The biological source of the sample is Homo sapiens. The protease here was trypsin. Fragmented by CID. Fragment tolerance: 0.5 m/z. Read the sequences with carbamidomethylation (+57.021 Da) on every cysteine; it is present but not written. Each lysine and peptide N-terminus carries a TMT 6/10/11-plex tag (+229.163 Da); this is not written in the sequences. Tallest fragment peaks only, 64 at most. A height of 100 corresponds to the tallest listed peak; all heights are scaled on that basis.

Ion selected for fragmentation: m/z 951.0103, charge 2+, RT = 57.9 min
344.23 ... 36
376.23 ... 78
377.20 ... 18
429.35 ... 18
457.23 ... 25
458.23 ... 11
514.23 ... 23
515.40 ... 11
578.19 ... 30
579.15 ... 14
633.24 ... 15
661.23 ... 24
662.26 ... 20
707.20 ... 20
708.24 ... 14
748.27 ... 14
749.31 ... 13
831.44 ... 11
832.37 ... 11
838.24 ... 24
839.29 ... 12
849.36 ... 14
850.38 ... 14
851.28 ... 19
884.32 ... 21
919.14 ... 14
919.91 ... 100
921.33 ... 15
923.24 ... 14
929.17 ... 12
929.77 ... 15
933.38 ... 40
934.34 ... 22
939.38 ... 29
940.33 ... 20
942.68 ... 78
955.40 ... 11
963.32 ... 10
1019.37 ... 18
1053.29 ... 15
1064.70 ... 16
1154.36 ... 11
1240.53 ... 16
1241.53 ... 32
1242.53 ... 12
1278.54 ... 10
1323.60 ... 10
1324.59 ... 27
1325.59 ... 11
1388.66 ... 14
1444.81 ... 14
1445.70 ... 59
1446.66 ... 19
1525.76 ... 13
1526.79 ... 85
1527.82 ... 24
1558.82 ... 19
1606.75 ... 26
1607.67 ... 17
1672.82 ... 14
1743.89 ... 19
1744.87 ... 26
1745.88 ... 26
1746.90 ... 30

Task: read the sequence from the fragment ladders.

Since the precursor at m/z 951.0103 has charge 2+, its neutral mass is 1900.006 Da.

y-ion series, C-terminus onward, starting at 19.018 (water plus a proton):
y1 376.23: +357.21 = K(+229.16)
y3 578.19: +201.96 = a gap (could be A + M, or D + S, or T + T, in either order)
y4 707.20: +129.01 = E
y5 838.24: +131.04 = M
y6 939.38: +101.14 = T
y? 1240.53: +301.15 = a gap (could be D + W, in either order)
y? 1444.81: +204.28 = a gap (could be F + G, or G + M(+15.99), in either order)
MH+ minus the last y ion: 456.20 = a gap (could be A + R, or L/I + N, or Q + V, after taking off the terminal +229.16, in either order)

Reading from the N-terminal end, the b series starts at a proton (1.007):
b1 344.23: +343.22 = N with the terminal +229.16
b2 457.23: +113.00 = L/I
b3 514.23: +57.00 = G
b4 661.23: +147.00 = F
b5 748.27: +87.04 = S
b6 849.36: +101.09 = T
b? 1323.60: +474.24 = an open gap
b? 1525.76: +202.16 = a gap (could be A + M, or D + S, or T + T, in either order)
Subtracting water and the last b ion from MH+: 357.24 = K(+229.16)

Across the two ladders, b 849.36 to the complement of y 939.38: 113.28 = L/I

These steps get as far as NLGFSTLTME[202.16 Da]K, leaving the gaps open. L = Leu or Ile.

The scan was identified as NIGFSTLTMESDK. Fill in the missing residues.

- SD: calculated 202.059, observed 202.16
Whole peptide: calculated 1900.002 Da, measured 1900.006.

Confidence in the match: 99%
Ion assignments:
ion	m/z
b1	344.23
y1	376.23
y1 iso1	377.20
a2	429.35
b2	457.23
b3	514.23
y3	578.19
y3 iso1	579.15
a4	633.24
b4	661.23
y4	707.20
b5	748.27
b6-H2O	831.44
y5	838.24
y5 iso1	839.29
b6	849.36
y6-H2O	921.33
y6	939.38
y6 iso1	940.33
y9	1240.53
b10	1323.60
y11	1444.81
b12	1525.76